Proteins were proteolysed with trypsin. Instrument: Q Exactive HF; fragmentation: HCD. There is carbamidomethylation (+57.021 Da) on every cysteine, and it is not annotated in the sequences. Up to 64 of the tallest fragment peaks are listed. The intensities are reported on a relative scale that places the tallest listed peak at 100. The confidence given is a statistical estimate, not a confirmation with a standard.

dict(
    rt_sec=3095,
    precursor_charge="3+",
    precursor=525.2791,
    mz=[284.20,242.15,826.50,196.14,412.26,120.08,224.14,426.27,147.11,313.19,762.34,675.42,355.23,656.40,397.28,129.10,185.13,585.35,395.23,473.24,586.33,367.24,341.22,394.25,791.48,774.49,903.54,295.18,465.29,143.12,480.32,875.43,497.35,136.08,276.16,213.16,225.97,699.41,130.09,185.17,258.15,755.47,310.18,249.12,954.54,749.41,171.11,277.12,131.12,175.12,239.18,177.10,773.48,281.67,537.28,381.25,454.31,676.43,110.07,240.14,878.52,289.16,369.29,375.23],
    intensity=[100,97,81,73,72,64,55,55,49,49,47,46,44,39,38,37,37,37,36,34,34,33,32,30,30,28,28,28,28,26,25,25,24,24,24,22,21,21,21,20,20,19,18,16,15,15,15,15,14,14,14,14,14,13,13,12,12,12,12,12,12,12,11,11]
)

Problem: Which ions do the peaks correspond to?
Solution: 147.11: y1 +K | 310.18: y2 +Y | 473.24: y3 +Y | 586.33: y4 +I | 699.41: y5 +L | 762.34: b6 | 875.43: b7 +L | 129.10: y1-H2O | 130.09: y1-NH3 | 120.08: Imm-F | 136.08: Imm-Y

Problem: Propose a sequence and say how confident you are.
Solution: FDRDVELLIYYK (confidence 99%)

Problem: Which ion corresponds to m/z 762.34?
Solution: m/z 762.34 is assigned as b6, that is, the first 6 residues (FDRDVE), charge 1+.

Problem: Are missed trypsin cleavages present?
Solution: 1, namely after R3.

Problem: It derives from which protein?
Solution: von Willebrand factor A domain-containing protein 5A-like (LOC118298929, A0A8D2ZFH8), residues 302 to 313; it is shared, with other genes numbering 1.